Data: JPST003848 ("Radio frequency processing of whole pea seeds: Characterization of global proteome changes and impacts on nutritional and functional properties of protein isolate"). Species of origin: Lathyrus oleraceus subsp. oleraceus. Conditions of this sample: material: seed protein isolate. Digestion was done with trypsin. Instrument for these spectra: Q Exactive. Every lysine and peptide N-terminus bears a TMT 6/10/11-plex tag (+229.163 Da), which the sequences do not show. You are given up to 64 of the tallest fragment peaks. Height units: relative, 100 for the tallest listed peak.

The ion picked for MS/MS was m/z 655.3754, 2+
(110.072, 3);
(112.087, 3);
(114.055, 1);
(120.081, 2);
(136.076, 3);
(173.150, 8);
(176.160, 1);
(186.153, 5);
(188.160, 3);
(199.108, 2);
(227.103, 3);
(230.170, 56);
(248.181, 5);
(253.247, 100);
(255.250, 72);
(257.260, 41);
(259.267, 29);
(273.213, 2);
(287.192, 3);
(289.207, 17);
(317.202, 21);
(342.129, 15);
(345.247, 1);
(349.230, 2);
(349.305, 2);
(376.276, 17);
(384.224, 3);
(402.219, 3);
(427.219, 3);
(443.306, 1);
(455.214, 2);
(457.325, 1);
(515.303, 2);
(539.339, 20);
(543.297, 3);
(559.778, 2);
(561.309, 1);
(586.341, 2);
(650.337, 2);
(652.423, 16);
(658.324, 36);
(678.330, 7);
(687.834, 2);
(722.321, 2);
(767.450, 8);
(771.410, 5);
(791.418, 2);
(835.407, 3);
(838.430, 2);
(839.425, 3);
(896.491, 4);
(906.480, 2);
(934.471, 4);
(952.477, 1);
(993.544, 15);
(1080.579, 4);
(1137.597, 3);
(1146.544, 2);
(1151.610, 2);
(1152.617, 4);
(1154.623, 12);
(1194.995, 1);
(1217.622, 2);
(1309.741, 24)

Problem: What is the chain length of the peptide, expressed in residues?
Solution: Length: 7 residues.

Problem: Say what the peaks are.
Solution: 376.28: y1 | 539.34: y2 | 652.42: y3 | 767.45: y4 | 896.49: y5 | 993.54: y6 | 317.20: b1 | 543.30: b3 | 658.32: b4 | 771.41: b5 | 934.47: b6 | 289.21: a1 | 515.30: a3 | 906.48: a6 | 1309.74: p | 342.13: int PED | 455.21: int PEDI | 136.08: Imm-Y | 230.17: intact tag

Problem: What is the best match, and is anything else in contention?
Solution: SPEDIYK - 0.99